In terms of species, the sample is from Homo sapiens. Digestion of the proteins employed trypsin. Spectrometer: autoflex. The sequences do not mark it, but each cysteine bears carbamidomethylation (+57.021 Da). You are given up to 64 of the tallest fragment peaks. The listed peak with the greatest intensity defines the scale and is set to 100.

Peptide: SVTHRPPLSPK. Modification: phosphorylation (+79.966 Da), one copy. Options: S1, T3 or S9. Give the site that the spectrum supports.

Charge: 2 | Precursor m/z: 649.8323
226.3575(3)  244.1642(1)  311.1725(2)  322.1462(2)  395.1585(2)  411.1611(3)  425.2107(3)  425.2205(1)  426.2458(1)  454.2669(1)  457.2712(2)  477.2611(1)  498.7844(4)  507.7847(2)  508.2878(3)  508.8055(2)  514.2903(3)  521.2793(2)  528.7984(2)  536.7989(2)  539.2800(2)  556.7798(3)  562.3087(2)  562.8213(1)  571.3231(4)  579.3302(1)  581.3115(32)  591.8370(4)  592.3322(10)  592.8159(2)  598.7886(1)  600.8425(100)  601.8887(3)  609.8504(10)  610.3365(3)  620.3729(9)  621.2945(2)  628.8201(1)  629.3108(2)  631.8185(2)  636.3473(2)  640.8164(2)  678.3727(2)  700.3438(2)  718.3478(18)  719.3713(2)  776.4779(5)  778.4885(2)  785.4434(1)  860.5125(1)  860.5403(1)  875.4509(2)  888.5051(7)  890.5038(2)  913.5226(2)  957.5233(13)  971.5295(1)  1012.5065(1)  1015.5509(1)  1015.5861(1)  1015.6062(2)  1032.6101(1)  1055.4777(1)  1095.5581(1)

For b5 at 581.3115, y6 at 718.3478 and b8 at 888.5051, S9 gives a match and placement on T3 gives none. Modification at S9 explains b5 at 581.3115, y6 at 718.3478 and b8 at 888.5051; modification at S1 does not. The site is S9: SVTHRPPLS(+79.97)PK.

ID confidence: almost certain, 99%
Peaks accounted for: 600.8425 -> precursor-H3PO4^2 | 581.3115 -> b5 | 718.3478 -> y6 | 957.5233 -> b9-H3PO4 | 620.3729 -> y6-H3PO4 | 888.5051 -> b8 | 776.4779 -> y7-H3PO4 | 411.1611 -> y3 | 425.2107 -> b4 | 556.7798 -> y9^2 | 700.3438 -> y6-H2O | 913.5226 -> y8-H3PO4 | 457.2712 -> y8-H3PO4^2 | 621.2945 -> y5 | 244.1642 -> y2